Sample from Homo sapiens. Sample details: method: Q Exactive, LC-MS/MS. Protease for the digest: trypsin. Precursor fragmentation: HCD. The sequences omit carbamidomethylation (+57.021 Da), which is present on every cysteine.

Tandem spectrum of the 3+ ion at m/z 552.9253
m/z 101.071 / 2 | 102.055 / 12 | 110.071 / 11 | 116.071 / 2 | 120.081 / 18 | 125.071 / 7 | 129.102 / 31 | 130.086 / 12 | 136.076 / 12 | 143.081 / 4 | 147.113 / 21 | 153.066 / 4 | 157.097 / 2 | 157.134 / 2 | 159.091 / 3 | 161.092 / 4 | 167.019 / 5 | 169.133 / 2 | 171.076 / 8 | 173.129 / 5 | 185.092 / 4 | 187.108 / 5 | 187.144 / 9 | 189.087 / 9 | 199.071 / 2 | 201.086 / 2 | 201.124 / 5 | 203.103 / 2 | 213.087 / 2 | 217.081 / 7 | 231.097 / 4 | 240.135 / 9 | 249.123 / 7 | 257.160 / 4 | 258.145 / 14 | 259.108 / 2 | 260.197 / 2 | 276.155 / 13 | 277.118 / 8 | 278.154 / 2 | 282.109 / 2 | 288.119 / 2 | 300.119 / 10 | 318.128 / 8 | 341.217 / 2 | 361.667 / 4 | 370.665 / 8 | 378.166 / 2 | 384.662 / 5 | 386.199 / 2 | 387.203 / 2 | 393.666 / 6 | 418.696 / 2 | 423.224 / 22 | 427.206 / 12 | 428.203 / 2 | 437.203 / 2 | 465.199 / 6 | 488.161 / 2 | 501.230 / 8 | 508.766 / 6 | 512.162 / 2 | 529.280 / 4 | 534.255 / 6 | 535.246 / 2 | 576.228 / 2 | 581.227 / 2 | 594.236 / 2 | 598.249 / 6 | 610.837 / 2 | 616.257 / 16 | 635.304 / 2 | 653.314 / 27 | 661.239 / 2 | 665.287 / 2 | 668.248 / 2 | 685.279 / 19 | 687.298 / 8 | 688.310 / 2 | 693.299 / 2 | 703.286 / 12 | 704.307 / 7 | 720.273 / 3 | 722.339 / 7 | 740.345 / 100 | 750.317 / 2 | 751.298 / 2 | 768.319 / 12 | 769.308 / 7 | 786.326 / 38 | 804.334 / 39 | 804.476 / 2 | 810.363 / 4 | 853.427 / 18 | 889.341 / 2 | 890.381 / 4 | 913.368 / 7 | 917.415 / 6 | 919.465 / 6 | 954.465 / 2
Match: KQEDDSTISTEFEK
Match probability: 0.99
Also possible: -
Mods: none
Formula: C69H109N17O30
Precursor mass error: +0.9 ppm
Matched intensity: 73%
Source protein: Sentrin-specific protease 7 (SENP7, Q9BQF6)
Position in protein: 328-341
Taxon: Homo sapiens
Precursor neutral mass: 1655.754 Da
Labelled peaks: 101.071 imm. Q, 102.055 imm. E, 120.081 b2-H2O^2, 129.102 y1-H2O, 130.086 y1-NH3, 147.113 y1, 161.092 int(ST-CO), 171.076 int(ST-H2O), 173.129 int(IS-CO), 185.092 b3-NH3^2, 189.087 int(ST), 201.124 int(IS), 203.103 int(TE-CO), 213.087 int(TE-H2O), 231.097 int(TE), 240.135 b2-NH3, 249.123 int(EF-CO), 257.160 b2, 258.145 y2-H2O, 259.108 int(EF-H2O), 276.155 y2, 277.118 int(EF), 300.119 b5-NH3^2, 318.128 int(STE), 361.667 y6-H2O^2, 378.166 int(TEF), 386.199 b3, 393.666 b7-H2O^2, 423.224 y3, 465.199 int(STEF), 488.161 int(QEDD), 501.230 b4, 534.255 y4-H2O, 535.246 y4-NH3, 598.249 b5-H2O, 616.257 b5, 635.304 y5-H2O, 653.314 y5, 685.279 b6-H2O, 703.286 b6, 722.339 y6-H2O, 740.345 y6, 786.326 b7-H2O, 804.334 b7, 853.427 y7, 917.415 b8, 954.465 y8